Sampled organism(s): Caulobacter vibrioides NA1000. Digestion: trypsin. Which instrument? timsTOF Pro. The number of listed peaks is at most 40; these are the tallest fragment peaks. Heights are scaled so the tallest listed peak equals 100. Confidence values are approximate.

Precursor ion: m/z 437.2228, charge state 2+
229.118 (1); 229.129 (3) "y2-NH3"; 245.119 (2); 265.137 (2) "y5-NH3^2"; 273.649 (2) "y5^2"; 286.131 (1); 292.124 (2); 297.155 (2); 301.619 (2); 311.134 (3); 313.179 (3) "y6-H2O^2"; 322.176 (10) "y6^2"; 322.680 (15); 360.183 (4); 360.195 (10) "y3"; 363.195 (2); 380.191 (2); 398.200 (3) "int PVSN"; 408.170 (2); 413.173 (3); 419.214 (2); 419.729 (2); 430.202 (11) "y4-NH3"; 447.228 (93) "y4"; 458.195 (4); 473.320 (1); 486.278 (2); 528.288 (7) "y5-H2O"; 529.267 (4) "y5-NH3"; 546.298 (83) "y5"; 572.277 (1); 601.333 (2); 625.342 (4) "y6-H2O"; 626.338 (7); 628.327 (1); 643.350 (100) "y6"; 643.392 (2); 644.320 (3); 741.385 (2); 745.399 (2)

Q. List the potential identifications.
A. ETPVSNAR
Probability: 98%